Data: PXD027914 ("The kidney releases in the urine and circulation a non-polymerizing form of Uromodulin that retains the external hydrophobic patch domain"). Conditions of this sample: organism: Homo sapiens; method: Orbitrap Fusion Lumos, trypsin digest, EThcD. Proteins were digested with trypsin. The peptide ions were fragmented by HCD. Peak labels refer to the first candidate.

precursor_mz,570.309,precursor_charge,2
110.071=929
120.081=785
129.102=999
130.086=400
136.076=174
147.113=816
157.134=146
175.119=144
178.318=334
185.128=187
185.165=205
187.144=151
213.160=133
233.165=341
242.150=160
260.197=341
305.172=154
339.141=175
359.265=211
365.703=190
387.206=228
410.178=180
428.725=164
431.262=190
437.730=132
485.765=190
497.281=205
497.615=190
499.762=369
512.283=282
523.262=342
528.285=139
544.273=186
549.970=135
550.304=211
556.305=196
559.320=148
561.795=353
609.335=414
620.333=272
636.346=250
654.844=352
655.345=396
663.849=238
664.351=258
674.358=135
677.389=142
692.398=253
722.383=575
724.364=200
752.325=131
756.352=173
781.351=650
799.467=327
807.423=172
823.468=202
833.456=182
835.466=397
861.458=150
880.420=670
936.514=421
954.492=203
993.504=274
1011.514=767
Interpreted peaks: 147.113 y1, 260.197 y2, 359.265 y3, 692.398 y6, 807.423 y7, 954.492 y8, 1011.514 y9, 781.351 b7, 880.420 b8, 993.504 b9, 129.102 y1-H2O, 130.086 y1-NH3, 561.795 prec-NH3++, 120.081 Imm-F
Leading candidate: KGFDAFDVIK [near certain]
Mods: none | Explained intensity: 36% | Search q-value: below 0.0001 | Neutral mass: 1138.603 Da | Residues the ladder does not order: A5-D7